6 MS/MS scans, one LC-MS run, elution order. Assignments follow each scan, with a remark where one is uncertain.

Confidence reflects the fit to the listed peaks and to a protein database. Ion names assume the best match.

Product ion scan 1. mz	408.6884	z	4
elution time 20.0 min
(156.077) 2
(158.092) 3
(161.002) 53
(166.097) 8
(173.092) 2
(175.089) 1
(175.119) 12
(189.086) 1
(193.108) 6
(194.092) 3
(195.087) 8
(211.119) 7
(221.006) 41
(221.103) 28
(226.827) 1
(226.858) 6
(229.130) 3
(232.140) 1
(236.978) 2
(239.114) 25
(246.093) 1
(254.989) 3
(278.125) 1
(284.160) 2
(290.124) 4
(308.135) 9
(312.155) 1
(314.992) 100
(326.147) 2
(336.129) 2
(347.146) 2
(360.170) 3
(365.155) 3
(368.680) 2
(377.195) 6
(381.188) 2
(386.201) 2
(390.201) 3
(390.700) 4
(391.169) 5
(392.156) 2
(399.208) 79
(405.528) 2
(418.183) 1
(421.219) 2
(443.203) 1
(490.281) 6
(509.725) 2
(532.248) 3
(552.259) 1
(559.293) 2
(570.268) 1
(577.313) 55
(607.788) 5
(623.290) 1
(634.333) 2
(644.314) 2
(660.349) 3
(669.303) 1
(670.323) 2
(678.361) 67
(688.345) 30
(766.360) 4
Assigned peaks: 175.12 y1 +R, 232.14 y2 +G, 532.25 y6, 669.30 y7 +H, 766.36 y8 +P, 509.73 y10++ +DH, 607.79 y12++ +PV, 405.53 y12+++, 173.09 b2 +TA, 158.09 y1-NH3, 326.15 y7-H2O++, 443.20 y9-H2O++
Proposed peptide: TAMNPVDHPHGGGEGR, probability 90%
Mass error: -1.6 ppm

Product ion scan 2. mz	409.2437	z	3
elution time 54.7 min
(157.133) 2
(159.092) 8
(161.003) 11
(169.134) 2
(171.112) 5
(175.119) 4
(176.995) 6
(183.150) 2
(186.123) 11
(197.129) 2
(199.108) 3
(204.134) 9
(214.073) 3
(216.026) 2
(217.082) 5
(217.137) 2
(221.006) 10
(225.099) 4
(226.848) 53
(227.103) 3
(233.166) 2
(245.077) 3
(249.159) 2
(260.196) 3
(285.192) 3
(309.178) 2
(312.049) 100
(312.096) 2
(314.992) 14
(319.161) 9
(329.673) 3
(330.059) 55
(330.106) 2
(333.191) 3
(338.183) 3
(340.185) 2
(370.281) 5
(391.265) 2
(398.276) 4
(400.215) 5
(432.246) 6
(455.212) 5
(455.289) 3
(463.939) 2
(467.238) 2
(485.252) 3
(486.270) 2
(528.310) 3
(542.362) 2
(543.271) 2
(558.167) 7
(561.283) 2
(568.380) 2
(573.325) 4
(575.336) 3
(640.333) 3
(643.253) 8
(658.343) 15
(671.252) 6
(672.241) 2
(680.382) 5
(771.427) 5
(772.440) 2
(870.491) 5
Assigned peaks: 204.13 y2 +GK, 319.16 y3 +N(+0.98), 432.25 y4 +L, 561.28 y5 +E, 658.34 y6 +P, 329.67 y6++, 771.43 y7 +L, 870.49 y8 +V, 528.31 y10++ +GK, 171.11 b2 +AV, 568.38 b6, 186.12 y2-H2O, 543.27 y5-H2O, 640.33 y6-H2O
Proposed peptide: AVGKVLPELN(+0.98)GK, probability 99%
Mass error: +1.2 ppm

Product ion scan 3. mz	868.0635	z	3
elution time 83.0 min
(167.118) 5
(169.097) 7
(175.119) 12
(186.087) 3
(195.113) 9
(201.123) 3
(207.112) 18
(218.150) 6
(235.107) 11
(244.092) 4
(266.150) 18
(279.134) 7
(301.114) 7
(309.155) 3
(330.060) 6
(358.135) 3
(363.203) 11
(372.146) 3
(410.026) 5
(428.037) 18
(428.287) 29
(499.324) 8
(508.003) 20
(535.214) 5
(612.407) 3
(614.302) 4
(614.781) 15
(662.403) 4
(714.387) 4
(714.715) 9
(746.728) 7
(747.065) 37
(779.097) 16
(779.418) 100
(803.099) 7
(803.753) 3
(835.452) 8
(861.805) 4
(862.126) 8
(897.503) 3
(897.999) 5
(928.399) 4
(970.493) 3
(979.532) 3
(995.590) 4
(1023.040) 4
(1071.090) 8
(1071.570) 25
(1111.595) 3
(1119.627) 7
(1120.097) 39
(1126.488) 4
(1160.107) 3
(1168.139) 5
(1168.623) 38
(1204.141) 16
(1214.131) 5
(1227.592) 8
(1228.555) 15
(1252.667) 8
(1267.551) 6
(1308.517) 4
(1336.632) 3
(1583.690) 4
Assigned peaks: 218.15 y2 +AK, 428.29 y4 +PL, 499.32 y5 +A, 612.41 y6 +L, 1336.63 y10, 1583.69 y12 +SC(+57.02), 928.40 y15++ +SNA, 235.11 b2 +YA, 535.21 b5 +GQD, 201.12 y2-NH3, 207.11 a2
Proposed peptide: YAGQDIVSNASC(+57.02)TTNC(+305.07)LAPLAK, probability 40%

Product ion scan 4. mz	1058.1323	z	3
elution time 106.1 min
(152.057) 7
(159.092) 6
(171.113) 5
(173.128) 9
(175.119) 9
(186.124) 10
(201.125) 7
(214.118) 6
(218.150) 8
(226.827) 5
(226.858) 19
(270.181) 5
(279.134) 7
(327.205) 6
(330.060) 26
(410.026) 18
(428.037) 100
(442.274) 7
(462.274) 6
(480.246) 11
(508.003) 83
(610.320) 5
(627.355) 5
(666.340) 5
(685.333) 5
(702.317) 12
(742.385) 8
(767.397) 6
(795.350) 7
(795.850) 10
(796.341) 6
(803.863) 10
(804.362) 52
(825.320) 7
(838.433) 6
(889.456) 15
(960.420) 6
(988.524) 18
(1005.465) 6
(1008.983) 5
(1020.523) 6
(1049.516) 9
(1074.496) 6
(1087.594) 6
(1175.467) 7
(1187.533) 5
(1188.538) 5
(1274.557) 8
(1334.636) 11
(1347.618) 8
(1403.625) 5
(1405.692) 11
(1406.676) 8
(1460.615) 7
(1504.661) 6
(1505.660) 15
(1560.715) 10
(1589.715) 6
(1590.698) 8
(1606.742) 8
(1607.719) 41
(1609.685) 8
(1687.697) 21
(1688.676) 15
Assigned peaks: 218.15 y2 +AK, 480.25 y4 +FD, 666.34 y6 +SV, 767.40 y7 +T, 1175.47 y8 +C(+305.07), 1274.56 y9 +V, 1460.62 y11 +GE, 270.18 b3 +GVL, 327.21 b4 +G, 201.13 y2-NH3
Proposed peptide: GVLGYTEDDVVSTDFNGEVC(+305.07)TSVFDAK, probability 20%; or MEC(+57.02)FDISHTMGEQTVASC(+57.02)VVFDANGPLR selected as M+1, probability 15%
Another sequence also explains some of the peaks.

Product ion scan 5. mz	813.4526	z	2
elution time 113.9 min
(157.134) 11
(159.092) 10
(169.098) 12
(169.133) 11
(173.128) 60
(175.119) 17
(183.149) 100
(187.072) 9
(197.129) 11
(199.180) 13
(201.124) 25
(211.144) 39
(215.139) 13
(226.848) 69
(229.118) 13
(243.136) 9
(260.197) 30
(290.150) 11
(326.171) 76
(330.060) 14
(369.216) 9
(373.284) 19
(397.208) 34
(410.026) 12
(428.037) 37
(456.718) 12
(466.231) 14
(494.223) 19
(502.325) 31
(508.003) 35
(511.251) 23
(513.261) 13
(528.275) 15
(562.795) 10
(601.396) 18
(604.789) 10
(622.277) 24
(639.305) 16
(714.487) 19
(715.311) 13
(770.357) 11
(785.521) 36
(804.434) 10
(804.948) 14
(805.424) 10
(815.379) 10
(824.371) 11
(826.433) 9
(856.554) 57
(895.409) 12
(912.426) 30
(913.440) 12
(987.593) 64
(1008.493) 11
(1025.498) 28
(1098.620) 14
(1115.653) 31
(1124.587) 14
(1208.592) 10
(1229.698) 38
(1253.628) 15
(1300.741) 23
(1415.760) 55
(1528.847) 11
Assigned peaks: 260.20 y2 +LK, 373.28 y3 +L, 502.33 y4 +E, 601.40 y5 +V, 714.49 y6 +L, 785.52 y7 +A, 856.55 y8 +A, 987.59 y9 +M, 1115.65 y10 +Q, 1229.70 y11 +N, 1300.74 y12 +A, 1415.76 y13 +D, 1528.85 y14 +L, 211.14 b2 +PL, 326.17 b3 +D, 397.21 b4 +A, 511.25 b5 +N, 639.31 b6 +Q, 770.36 b7 +M, 912.43 b9 +AA, 1025.50 b10 +L, 1124.59 b11 +V, 1253.63 b12 +E, 1098.62 y10-NH3, 494.22 b5-NH3, 622.28 b6-NH3, 824.37 b8-NH3, 895.41 b9-NH3, 1008.49 b10-NH3, 183.15 a2, 369.22 a4, 804.43 p-H2O++, 804.95 p-NH3++, 187.07 internal DA, 201.12 internal LD-CO, 215.14 internal EL-CO, 229.12 internal LD, 243.14 internal EL
Proposed peptide: PLDANQMAALVELLK, probability 99%
Mass error: +3.0 ppm

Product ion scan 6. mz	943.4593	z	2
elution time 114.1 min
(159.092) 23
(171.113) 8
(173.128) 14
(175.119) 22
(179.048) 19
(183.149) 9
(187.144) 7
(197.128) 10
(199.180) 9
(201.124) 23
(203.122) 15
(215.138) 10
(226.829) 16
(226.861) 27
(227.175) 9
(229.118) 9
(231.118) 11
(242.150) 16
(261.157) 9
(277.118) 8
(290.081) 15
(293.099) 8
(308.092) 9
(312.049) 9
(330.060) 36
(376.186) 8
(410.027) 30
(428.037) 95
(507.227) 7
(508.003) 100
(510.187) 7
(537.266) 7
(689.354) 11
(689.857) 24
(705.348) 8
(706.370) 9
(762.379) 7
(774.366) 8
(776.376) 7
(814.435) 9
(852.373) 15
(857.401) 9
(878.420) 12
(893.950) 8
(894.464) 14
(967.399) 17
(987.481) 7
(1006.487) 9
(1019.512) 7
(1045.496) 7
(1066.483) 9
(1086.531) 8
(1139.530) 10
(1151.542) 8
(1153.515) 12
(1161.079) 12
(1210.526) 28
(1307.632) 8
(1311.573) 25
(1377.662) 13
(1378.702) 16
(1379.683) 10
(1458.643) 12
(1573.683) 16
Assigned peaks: 179.05 y1 +C(+57.02), 308.09 y2 +E, 510.19 y4 +TT, 705.35 b7, 1019.51 b11, 290.08 y2-H2O, 774.37 b8-H2O
Proposed peptide: SALQYAASVAGLMITTEC(+57.02), probability 85%
Mass error: +4.2 ppm

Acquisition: The origin of the sample is Escherichia coli. Recorded for this sample: material: cells. Enzymatic digestion was performed using trypsin. Fragmentation was done with HCD.